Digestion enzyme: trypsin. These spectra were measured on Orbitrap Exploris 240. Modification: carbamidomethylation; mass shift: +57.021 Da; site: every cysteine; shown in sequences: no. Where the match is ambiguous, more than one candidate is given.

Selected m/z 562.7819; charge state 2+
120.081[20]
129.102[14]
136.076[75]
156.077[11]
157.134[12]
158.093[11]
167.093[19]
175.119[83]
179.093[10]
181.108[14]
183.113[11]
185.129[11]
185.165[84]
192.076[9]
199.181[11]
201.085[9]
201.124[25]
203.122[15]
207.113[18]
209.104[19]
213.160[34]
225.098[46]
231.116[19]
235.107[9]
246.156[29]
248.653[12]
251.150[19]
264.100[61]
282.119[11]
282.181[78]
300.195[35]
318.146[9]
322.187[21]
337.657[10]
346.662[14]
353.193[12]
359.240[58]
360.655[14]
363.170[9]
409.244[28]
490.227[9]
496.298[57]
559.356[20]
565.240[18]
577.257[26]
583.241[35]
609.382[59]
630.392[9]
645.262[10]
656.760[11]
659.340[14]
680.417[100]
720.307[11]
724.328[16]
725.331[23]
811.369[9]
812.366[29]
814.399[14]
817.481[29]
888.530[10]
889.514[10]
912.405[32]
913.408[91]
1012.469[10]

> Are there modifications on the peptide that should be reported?
No.

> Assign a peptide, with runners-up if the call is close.
LVTSFSGEER
Posterior probability: 0.99

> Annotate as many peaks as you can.
120.081 -> Imm-F; 158.093 -> y1-17; 175.119 -> y1; 185.165 -> a2; 213.160 -> b2; 490.227 -> y4; 577.257 -> y5; 724.328 -> y6; 811.369 -> y7; 912.405 -> y8

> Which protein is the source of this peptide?
DotB (dotB, Q5ZS43, Legionella pneumophila), residues 281 to 290.